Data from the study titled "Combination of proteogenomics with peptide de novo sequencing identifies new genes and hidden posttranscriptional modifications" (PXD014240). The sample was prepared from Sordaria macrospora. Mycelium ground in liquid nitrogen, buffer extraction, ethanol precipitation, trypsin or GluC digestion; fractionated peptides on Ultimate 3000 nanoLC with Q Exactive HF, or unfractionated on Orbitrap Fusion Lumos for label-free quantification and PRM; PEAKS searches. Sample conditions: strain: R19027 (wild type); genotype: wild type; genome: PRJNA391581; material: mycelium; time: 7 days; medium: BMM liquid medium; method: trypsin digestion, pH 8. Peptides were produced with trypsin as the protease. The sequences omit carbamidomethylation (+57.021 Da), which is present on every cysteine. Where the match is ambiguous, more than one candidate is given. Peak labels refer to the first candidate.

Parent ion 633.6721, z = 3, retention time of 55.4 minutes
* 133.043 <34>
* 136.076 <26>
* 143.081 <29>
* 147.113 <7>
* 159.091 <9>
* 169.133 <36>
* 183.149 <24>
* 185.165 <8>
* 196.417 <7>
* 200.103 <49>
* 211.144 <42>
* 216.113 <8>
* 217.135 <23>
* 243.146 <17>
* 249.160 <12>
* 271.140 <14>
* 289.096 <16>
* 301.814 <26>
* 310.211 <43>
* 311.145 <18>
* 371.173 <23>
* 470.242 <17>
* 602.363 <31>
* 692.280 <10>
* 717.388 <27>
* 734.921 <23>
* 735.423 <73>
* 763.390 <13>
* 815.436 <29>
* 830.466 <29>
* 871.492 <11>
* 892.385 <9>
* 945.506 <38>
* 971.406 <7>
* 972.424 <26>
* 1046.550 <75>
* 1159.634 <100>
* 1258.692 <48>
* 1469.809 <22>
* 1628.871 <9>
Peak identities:
ion	m/z
y(1)	147.113
y(5)	602.363
y(6)	717.388
y(7)	830.466
y(8)	945.506
y(9)	1046.550
y(10)	1159.634
y(11)	1258.692
y(13)++	734.921
y(14)	1628.871
b(2)	143.081
b(3)	200.103
b(4)	271.140
a(4)	243.146
internal-PL-CO	183.149
internal-PL	211.144
internal-GAC	289.096
internal-PLV	310.211
internal-CPL	371.173
internal-CPLV	470.242
imm. C(cam)	133.043
First choice: AAGACPLVITDIDEGRLK
Match confidence: secure
PTMs: only the fixed ones; Calculated monoisotopic mass: 1897.9931 Da; Precursor mass error: +0.7 ppm; Share of listed intensity explained: 65%; Cleavages seen: 12 of 17; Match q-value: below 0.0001; Species: Sordaria macrospora; Observed mass: 1897.994 Da; Residues the ladder does not order: P6-L7, E14-L17